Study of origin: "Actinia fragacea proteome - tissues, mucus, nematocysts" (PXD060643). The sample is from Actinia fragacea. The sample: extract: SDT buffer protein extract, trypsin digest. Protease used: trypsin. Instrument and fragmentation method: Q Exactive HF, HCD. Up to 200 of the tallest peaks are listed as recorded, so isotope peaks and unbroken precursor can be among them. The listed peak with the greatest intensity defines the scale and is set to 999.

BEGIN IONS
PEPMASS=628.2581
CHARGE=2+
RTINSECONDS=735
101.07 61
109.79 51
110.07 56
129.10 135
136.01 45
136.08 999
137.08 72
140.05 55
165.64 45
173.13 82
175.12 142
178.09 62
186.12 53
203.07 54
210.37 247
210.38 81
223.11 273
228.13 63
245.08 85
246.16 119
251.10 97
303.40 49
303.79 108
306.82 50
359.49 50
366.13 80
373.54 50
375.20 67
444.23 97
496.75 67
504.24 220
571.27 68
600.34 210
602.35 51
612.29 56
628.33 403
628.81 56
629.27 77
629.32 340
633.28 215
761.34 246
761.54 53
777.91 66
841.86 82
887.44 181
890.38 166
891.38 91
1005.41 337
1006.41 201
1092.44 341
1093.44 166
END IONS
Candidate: YSDEQEEEAR (very strong)
PTMs: none | Formula: C50H74N14O24 | Bonds covered: 9 of 9 | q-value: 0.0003 | Protein: Myophilin-like (LOC116290245, A0A6P8HDH6) | Residues: 22-31 | Neutral mass: 1254.502 Da | Order not fixed by the main ion series: none
Assigned peaks: 136.08 [imm. Y], 1092.44 [y9], 1005.41 [y8], 223.11 [a2], 761.34 [y6], 504.24 [y4], 633.28 [y5], 1006.41 [y8 iso1], 890.38 [y7], 1093.44 [y9 iso1], 175.12 [y1], 246.16 [y2], 251.10 [b2], 891.38 [y7 iso1], 245.08 [int DE], 366.13 [b3], 137.08 [imm. Y iso1], 375.20 [y3], 101.07 [imm. Q], 203.07 [int SD]